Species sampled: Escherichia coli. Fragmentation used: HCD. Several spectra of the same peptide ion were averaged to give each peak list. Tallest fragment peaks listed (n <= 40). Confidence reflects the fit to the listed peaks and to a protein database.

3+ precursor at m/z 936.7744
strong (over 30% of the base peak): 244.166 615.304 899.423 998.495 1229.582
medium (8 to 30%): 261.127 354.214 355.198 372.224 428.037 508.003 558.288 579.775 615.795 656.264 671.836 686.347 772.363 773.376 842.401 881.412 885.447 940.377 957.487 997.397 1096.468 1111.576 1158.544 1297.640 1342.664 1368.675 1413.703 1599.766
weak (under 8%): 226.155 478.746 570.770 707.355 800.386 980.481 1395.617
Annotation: 244.166 is y2 | 372.224 is y3 | 558.288 is y5 | 686.347 is y7 | 773.376 is y8 | 940.377 is y9 | 997.397 is y10 | 1096.468 is y11 | 1395.617 is y14 | 772.363 is b6 | 885.447 is b7 | 478.746 is b8^2 | 1158.544 is b10 | 579.775 is b10^2 | 1229.582 is b11 | 1342.664 is b12 | 671.836 is b12^2 | 1413.703 is b13 | 707.355 is b13^2 | 1599.766 is b15 | 800.386 is b15^2 | 226.155 is y2-H2O | 354.214 is y3-H2O | 355.198 is y3-NH3 | 842.401 is y9-H3PO4 | 899.423 is y10-H3PO4 | 998.495 is y11-H3PO4 | 1111.576 is y12-H3PO4 | 1368.675 is y15-H3PO4 | 570.770 is b10-H2O^2
Assignment: LTHYEQLASDALAGEIVGS[Phospho]SAGGEQPK (0.95)
Modifications: phosphorylation on S19 | Elemental formula: C117H187N32O46P | Theoretical neutral mass: 2807.3015 Da | Share of listed intensity explained: 79% | Backbone bonds with an ion: 16 of 26 | From protein: Toxin YjjJ (yjjJ, P39410) | Residues: 182-208 | Organism: Escherichia coli